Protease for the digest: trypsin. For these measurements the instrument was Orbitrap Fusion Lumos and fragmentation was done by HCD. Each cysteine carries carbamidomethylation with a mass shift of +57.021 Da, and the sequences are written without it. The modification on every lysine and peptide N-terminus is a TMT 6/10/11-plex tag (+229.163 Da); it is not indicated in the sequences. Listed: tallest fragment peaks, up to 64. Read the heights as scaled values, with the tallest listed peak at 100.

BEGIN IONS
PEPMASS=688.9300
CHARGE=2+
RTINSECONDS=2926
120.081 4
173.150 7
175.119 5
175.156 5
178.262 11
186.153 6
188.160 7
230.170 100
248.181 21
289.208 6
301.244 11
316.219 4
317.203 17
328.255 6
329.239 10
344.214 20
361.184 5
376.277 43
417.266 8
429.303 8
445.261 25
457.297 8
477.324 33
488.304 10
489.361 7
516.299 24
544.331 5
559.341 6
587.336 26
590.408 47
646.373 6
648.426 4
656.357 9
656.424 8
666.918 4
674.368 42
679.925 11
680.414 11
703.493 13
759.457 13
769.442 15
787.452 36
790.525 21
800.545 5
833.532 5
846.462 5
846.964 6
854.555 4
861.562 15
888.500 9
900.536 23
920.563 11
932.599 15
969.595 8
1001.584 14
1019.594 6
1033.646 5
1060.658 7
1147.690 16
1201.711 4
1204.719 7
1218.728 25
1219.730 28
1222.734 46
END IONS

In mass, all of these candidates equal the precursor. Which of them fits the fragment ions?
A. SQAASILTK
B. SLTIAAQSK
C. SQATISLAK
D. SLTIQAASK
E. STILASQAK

A
For the b and y ions, the match counts are 16 for A, 4 for B, 8 for C, 4 for D and 4 for E.

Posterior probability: 0.99
Marked peaks: 376.277 y1; 477.324 y2; 590.408 y3; 703.493 y4; 790.525 y5; 861.562 y6; 932.599 y7; 1060.658 y8; 317.203 b1; 445.261 b2; 516.299 b3; 587.336 b4; 674.368 b5; 787.452 b6; 900.536 b7; 1001.584 b8; 656.357 b5-H2O; 769.442 b6-H2O; 289.208 a1; 417.266 a2; 488.304 a3; 559.341 a4; 646.373 a5; 759.457 a6; 679.925 p-H2O++; 680.414 p-NH3++; 230.170 tag ion